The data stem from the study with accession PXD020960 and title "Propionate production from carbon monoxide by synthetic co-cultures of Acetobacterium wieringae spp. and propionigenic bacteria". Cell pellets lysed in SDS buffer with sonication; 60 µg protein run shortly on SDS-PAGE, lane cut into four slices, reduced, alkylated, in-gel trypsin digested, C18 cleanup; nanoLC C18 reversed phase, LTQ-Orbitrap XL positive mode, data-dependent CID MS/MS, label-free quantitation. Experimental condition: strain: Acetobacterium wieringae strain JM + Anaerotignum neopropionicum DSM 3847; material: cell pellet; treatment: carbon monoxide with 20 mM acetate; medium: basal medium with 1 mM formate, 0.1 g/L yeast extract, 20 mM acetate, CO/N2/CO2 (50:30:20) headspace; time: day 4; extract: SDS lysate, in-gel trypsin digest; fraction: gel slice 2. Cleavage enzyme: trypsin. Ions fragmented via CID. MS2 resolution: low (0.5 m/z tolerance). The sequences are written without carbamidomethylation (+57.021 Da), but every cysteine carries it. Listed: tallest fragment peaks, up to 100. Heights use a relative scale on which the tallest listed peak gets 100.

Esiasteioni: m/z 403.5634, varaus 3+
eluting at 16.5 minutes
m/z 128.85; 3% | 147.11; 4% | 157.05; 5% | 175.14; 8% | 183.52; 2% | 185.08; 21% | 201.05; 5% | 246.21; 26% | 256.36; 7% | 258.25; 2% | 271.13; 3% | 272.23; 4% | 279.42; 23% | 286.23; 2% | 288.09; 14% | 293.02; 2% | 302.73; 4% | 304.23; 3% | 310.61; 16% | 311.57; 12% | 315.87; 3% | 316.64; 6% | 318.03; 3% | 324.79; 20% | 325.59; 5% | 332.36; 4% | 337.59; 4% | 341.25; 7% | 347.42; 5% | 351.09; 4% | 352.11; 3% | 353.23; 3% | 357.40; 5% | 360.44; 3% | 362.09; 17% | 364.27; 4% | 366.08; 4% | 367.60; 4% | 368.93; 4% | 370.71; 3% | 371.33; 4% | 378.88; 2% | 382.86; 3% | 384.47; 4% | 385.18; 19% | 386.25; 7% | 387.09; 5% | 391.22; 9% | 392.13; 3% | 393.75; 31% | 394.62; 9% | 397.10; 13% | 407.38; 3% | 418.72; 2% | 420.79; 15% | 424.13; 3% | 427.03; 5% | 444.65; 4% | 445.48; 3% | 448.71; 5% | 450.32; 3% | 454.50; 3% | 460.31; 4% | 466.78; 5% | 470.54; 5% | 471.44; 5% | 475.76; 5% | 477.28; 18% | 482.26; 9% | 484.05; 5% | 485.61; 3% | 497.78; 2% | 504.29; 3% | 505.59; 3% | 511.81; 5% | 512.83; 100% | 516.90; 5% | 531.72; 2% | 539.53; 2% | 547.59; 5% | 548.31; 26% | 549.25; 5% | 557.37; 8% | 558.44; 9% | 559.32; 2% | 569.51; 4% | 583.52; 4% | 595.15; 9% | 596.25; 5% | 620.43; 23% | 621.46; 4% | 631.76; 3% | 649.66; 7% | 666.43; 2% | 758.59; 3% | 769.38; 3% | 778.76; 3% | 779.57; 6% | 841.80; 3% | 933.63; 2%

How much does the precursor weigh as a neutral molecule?
1207.668 Da, obtained as 3 × (m/z − 1.00728).

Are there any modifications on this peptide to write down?
No modifications to list.

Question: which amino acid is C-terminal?
R = arginine.

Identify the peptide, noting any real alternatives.
LAAIATHVADAR
Estimated probability: 99%
Alternatives: none in contention

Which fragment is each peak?
y1 = 175.14; y2 = 246.21; y7 = 769.38; y7^2 = 385.18; y8^2 = 420.79; y9^2 = 477.28; y10^2 = 512.83; y11^2 = 548.31; b2 = 185.08; b10^2 = 482.26

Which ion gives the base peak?
The ion y10^2 accounts for m/z 512.83: the last 10 residues (AIATHVADAR), charge 2+.

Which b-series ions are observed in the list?
b2 and b10.

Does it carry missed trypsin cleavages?
Count: 0.